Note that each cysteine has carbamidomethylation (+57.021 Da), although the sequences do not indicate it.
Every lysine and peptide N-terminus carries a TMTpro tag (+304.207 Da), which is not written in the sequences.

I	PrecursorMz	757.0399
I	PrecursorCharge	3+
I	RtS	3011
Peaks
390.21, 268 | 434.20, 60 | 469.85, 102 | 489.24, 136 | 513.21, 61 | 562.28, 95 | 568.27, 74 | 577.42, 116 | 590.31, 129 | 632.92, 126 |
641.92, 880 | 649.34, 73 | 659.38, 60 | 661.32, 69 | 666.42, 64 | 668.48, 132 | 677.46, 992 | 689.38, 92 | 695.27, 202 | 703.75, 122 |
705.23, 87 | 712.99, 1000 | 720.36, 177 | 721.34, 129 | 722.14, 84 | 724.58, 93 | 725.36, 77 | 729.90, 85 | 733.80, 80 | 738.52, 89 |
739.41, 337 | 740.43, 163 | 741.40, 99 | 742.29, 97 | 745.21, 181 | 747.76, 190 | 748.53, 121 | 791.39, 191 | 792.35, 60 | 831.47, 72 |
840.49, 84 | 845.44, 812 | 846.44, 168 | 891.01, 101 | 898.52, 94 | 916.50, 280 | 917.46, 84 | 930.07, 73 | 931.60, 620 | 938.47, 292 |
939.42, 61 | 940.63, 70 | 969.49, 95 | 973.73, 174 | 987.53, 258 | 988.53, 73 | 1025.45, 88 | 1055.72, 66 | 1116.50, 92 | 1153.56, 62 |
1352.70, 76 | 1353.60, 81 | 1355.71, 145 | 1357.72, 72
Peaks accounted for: 390.21: y(3)+ | 434.20: b(1)+ | 489.24: y(4)+ | 513.21: b(7)++ | 562.28: b(2)+ | 577.42: b(8)++ | 590.31: y(5)+ | 632.92: b(9)-H2O++ | 641.92: b(9)++ | 649.34: b(3)+ | 661.32: y(6)+ | 666.42: y(13)++ | 668.48: b(10)-H2O++ | 677.46: b(10)++ | 712.99: b(11)++ | 720.36: b(4)+ | 791.39: b(5)+ | 792.35: b(5)+ 13C | 831.47: b(14)-H2O++ | 840.49: b(14)++ | 845.44: y(8)+ | 846.44: y(8)+ 13C | 891.01: b(15)++ | 916.50: y(9)+ | 917.46: y(9)+ 13C | 931.60: b(16)-H2O++ | 938.47: b(6)+ | 939.42: b(6)+ 13C | 940.63: b(16)++ | 969.49: y(10)-H2O+ | 987.53: y(10)+ | 988.53: y(10)+ 13C | 1025.45: b(7)+ | 1116.50: y(11)+ | 1153.56: b(8)+ | 1353.60: b(10)+
Shortlist:
1. EQSAAM[Oxidation]SQEAASPATVQSR: almost certain
Mods: oxidation on M6 | Elemental formula: C85[13C]7H154N26[15N]2O36S | Precursor mass error: +0.1 ppm | Bond coverage: 15 of 18 | From protein: Keratin, type I cytoskeletal 23 (KRT23, Q9C075) | Organism: Homo sapiens

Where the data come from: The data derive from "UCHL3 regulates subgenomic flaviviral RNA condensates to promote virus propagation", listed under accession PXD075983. Derived from Homo sapiens. Sample conditions: strain: HEK293; material: streptavidin pulldown of cell lysate; extract: biotinylated proteins (BASU proximity labelling, streptavidin enrichment); mixed conditions: ZIKV sfRNA-BoxB or control RNA motif, Zika virus or mock infection. Digestion was done with trypsin. The spectra come from Q Exactive HF, and fragmentation was by CID. Fragments were measured at unit resolution, so match them within 0.5 m/z.